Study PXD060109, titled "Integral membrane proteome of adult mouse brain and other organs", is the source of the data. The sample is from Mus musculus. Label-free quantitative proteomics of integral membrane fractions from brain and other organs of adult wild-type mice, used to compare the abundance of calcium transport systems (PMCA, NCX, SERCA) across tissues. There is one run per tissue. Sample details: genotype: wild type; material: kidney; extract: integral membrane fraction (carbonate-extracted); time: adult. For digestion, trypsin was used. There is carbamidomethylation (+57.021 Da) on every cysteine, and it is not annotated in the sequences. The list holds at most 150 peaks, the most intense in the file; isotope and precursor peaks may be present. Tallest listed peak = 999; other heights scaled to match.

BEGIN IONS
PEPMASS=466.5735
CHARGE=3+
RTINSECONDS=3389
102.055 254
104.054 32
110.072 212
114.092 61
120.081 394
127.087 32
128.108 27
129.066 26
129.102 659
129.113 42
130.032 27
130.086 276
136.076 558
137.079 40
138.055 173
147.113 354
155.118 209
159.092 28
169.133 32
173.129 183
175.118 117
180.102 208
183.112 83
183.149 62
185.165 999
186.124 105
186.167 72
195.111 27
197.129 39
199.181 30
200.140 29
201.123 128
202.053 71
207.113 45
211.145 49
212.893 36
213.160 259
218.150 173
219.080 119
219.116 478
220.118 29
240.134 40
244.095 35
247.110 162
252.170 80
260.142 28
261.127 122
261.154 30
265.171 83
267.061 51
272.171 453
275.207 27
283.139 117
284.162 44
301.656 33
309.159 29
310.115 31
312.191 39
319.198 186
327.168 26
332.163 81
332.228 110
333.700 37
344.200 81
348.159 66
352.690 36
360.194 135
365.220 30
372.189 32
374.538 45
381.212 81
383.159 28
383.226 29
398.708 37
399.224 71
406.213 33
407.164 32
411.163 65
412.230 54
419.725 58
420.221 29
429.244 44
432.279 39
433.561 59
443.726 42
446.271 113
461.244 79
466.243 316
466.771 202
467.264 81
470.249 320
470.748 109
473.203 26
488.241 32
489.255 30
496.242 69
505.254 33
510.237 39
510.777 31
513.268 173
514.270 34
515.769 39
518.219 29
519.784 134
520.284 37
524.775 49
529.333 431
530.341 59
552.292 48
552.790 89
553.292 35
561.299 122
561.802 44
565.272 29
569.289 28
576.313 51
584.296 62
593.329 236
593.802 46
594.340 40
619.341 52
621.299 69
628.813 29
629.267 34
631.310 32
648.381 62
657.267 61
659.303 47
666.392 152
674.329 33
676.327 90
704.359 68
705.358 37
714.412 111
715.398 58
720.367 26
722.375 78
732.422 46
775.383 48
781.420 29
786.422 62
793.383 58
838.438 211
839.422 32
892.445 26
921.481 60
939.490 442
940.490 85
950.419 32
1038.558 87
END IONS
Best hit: (fo)-IKENYEFNGKK
Estimated confidence: very likely
Runners-up: none
Modified residues: formylation on the N-terminus
Theoretical neutral mass: 1396.6987 Da
Matched intensity: 27%
Backbone bonds with an ion: 9 of 10
Neutral mass: 1396.699 Da
Order not fixed by the main ion series: K2-E3
Peak annotations:
y1	147.113
y2	275.207
y3	332.228
y4	446.271
y5	593.329
y6	722.375
y10(2+)	628.813
b3	399.224
b4	513.268
b5	676.327
y1-H2O	129.102
y1-NH3	130.086
y4-NH3	429.244
y5-NH3	576.313
y6-H2O	704.359
y6-H2O(2+)	352.690
b2-H2O	252.170
b3-H2O	381.212
b4-NH3	496.242
b5-NH3	659.303
a1	114.092
int KEN	372.189
Imm-E	102.055
Imm-F	120.081
Imm-Y	136.076
Imm-Y M+1	137.079
b4 M+1	514.270
y6-H2O M+1	705.358